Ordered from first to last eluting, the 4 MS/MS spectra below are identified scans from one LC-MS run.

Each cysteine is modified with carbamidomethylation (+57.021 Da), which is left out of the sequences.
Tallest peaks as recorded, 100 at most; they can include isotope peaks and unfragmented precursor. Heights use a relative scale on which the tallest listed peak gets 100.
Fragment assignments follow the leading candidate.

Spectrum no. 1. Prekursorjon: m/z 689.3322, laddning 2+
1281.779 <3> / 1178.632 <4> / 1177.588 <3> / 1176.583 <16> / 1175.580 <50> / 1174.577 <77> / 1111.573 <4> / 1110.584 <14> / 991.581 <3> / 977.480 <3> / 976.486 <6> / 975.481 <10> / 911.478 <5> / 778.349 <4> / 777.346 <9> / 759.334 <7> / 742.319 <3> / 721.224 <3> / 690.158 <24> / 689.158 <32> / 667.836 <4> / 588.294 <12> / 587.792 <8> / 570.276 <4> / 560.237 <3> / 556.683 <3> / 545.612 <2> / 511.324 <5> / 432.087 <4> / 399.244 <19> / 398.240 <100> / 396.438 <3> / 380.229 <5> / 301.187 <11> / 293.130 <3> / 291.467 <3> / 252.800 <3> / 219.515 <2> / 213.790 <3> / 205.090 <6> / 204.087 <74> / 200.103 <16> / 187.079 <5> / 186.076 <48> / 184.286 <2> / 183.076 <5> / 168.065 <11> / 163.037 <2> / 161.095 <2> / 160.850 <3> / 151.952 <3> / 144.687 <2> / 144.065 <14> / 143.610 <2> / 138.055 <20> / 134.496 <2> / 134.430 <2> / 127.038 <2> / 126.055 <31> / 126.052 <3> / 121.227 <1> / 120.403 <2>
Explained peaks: y(3) 301.187, y(4) 398.240, y(5) 511.324, y(9) 975.481, b(2) 200.103, b(7) 777.346, y(4)-H2O 380.229, y(9)-CH4SO 911.478, b(2)-NH3 183.076, b(7)-H2O 759.334, HexNAc fragment oxonium 138.055, HexNAc fragment oxonium 144.065, HexNAc-2H2O oxonium 168.065, HexNAc-H2O oxonium 186.076, HexNAc oxonium 204.087, Y0++ 587.792, Y0 1174.577, HexNAc-H2O oxonium iso1 187.079, HexNAc oxonium iso1 205.090, y(4) iso1 399.244, b(7) iso1 778.349, y(9) iso1 976.486, Y0 iso1 1175.580, Y0 iso2 1176.583, Y0 iso3 1177.588
Call: AQSM[Oxidation]ETLPPGK and O-linked sugar of composition HexNAc1 (+203.079 Da), position not fixed by the fragments [0.90]

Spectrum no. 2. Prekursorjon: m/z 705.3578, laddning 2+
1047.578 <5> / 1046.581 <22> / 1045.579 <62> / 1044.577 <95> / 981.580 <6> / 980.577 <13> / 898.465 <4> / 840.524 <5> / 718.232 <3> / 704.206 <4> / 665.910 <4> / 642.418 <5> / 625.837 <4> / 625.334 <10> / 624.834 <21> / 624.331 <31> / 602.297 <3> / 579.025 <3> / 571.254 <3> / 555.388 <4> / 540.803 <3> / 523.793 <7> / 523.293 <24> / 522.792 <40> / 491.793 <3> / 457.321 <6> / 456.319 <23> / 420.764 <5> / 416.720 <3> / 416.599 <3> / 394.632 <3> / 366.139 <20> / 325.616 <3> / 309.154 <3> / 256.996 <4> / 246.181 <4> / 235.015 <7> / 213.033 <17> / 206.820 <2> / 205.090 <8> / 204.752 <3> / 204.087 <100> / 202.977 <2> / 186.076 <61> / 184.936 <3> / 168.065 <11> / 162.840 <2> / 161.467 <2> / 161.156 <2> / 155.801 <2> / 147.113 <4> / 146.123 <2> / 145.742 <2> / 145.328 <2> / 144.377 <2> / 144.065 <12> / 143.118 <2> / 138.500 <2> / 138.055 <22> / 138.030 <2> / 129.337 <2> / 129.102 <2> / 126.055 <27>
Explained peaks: y(1) 147.113, y(2) 246.181, y(4) 456.319, y(5) 555.388, y(6) 642.418, y(8) 840.524, y(8)++ 420.764, b(9) 898.465, y(1)-H2O 129.102, b(6)-H2O 571.254, HexNAc fragment oxonium 138.055, HexNAc fragment oxonium 144.065, HexNAc-2H2O oxonium 168.065, HexNAc-H2O oxonium 186.076, HexNAc oxonium 204.087, HexHexNAc oxonium 366.139, Y0++ 522.792, Y1++ 624.331, Y0 1044.577, HexNAc oxonium iso1 205.090, y(4) iso1 457.321, Y0++ iso1 523.293, Y0++ iso2 523.793, Y1++ iso1 624.834, Y1++ iso2 625.334, Y1++ iso3 625.837, Y0 iso1 1045.579, Y0 iso2 1046.581, Y0 iso3 1047.578
Call: M[Oxidation]GPTSVPLVK plus O-linked sugar of composition HexNAc1Hex1 (+365.132 Da), site not determined [0.90]

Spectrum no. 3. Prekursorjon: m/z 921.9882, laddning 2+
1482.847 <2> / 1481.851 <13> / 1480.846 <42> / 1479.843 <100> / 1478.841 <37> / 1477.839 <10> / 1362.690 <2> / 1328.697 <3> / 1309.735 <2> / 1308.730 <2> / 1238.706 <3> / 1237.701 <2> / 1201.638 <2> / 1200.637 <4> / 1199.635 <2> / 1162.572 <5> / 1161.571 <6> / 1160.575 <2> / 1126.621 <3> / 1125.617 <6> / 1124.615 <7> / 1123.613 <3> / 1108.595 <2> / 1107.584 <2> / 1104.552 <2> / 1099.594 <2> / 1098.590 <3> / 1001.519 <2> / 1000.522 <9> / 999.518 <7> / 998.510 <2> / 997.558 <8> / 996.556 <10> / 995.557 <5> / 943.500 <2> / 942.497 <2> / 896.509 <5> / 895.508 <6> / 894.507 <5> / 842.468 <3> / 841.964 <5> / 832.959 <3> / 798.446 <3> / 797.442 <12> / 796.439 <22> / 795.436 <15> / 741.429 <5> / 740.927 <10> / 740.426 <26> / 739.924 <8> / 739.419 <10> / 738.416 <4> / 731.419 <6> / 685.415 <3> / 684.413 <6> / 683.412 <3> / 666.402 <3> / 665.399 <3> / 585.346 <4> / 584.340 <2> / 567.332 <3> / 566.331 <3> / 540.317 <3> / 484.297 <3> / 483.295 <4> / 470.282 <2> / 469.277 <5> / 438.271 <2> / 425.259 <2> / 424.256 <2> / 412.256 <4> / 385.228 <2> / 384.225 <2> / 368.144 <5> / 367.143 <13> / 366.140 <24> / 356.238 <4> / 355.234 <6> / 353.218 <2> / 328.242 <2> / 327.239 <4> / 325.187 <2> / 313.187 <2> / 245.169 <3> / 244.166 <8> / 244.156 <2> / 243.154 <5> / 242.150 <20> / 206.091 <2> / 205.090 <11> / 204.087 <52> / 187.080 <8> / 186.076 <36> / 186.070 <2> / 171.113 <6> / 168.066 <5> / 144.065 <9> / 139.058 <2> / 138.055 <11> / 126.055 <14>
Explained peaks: y(2) 244.166, y(4) 412.256, y(5) 469.277, y(6) 540.317, y(8) 738.416, y(9) 795.436, y(10) 894.507, y(11) 995.557, y(12) 1123.613, b(2) 171.113, b(3) 242.150, b(4) 355.234, b(5) 483.295, b(6) 584.340, b(7) 683.412, b(8) 740.426, b(6)-H2O 566.331, b(7)-H2O 665.399, a(4) 327.239, HexNAc fragment oxonium 138.055, HexNAc fragment oxonium 144.065, HexNAc-2H2O oxonium 168.066, HexNAc-H2O oxonium 186.076, HexNAc oxonium 204.087, HexHexNAc oxonium 366.140, Y0++ 739.419, Y0 1477.839, internal-ALQ 313.187, internal-AALQ 384.225, HexNAc fragment oxonium iso1 139.058, HexNAc-H2O oxonium iso1 187.080, HexNAc oxonium iso1 205.090, HexNAc oxonium iso2 206.091, b(3) iso1 243.154, b(3) iso2 244.156, y(2) iso1 245.169, HexHexNAc oxonium iso1 367.143, HexHexNAc oxonium iso2 368.144, y(5) iso1 470.282, b(6)-H2O iso1 567.332, Y0++ iso1 739.924, b(8) iso1 741.429
Call: VAALQTVGPTAGPAPK with O-linked sugar of composition HexNAc1Hex1 (+365.132 Da); the site is not settled [0.90]

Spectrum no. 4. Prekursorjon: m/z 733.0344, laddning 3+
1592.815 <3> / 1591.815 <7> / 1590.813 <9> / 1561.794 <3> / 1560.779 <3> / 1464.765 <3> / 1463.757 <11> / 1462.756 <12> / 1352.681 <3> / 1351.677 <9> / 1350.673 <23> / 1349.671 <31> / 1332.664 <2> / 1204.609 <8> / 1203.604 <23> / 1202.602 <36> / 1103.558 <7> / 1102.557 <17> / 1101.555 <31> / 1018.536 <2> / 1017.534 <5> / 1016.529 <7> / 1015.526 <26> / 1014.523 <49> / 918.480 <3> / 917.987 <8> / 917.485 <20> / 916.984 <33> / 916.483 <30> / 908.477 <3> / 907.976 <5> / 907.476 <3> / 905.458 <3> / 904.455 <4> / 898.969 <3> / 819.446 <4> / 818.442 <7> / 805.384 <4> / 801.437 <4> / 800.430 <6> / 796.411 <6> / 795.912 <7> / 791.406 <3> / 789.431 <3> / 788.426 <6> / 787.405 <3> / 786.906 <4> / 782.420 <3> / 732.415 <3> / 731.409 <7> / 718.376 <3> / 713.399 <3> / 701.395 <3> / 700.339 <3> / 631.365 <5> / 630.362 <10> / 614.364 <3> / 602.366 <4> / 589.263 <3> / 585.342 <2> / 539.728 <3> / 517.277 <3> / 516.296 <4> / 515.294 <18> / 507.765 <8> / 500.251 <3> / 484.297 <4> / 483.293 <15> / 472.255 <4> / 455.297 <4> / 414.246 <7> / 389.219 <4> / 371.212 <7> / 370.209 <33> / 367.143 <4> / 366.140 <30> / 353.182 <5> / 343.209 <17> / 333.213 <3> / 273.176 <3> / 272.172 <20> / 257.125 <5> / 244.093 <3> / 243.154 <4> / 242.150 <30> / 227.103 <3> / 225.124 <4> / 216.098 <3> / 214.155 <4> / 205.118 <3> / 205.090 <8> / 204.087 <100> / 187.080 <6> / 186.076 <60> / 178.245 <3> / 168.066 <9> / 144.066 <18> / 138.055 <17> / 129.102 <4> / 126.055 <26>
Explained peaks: y(2) 272.172, y(3) 343.209, y(4) 414.246, y(5) 515.294, y(6) 614.364, y(7) 701.395, y(8) 788.426, y(10) 1014.523, y(10)++ 507.765, y(11) 1101.555, y(12) 1202.602, y(13) 1349.671, y(14) 1462.756, y(15) 1590.813, y(15)++ 795.912, b(2) 242.150, b(3) 370.209, b(4) 483.293, b(5) 630.362, b(6) 731.409, b(7) 818.442, b(15) 1560.779, y(15)-H2O++ 786.906, b(2)-NH3 225.124, b(3)-NH3 353.182, b(6)-H2O 713.399, b(7)-H2O 800.430, a(2) 214.155, a(4) 455.297, a(5) 602.366, HexNAc fragment oxonium 138.055, HexNAc fragment oxonium 144.066, HexNAc-2H2O oxonium 168.066, HexNAc-H2O oxonium 186.076, HexNAc oxonium 204.087, HexHexNAc oxonium 366.140, Y0++ 916.483, internal-PE 227.103, internal-QQ 257.125, internal-QLF 389.219, internal-QQLF 517.277, HexNAc-H2O oxonium iso1 187.080, HexNAc oxonium iso1 205.090, b(2) iso1 243.154, y(2) iso1 273.176, HexHexNAc oxonium iso1 367.143, b(3) iso1 371.212, b(4) iso1 484.297, y(5) iso1 516.296, b(5) iso1 631.365, b(6) iso1 732.415, y(15)-H2O++ iso1 787.405, y(8) iso1 789.431, y(15)++ iso1 796.411, b(7)-H2O iso1 801.437, b(7) iso1 819.446, Y0++ iso1 916.984, Y0++ iso2 917.485, Y0++ iso3 917.987, y(10) iso1 1015.526, y(10) iso2 1016.529, y(10) iso3 1017.534, y(11) iso1 1102.557, y(11) iso2 1103.558, y(12) iso1 1203.604, y(12) iso2 1204.609, y(13) iso1 1350.673, y(13) iso2 1351.677, y(13) iso3 1352.681, y(14) iso1 1463.757, y(14) iso2 1464.765, b(15) iso1 1561.794, y(15) iso1 1591.815, y(15) iso2 1592.815
Call: IQQLFTSPESSVTAAPR with O-linked sugar of composition HexNAc1Hex1 (+365.132 Da); the site is not settled [0.90]

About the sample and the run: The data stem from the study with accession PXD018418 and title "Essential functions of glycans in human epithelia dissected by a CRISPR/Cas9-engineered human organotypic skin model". Material from Homo sapiens was analysed. Human N/TERT-1 keratinocytes, used to build CRISPR/Cas9-engineered organotypic skin tissues, were profiled for O-GalNAc glycoproteome. Digests were desialylated, enriched by Jacalin lectin weak affinity chromatography and fractionated at high pH before ETD/HCD analysis. Experimental condition: run type: fraction series; strain: N/TERT-1 keratinocytes; material: cells; medium: Keratinocyte Serum-free Medium; extract: Jacalin LWAC O-GalNAc glycopeptide enrichment after neuraminidase; fraction: high pH fraction 4. The protease used was trypsin. Instrument: Orbitrap Fusion Lumos.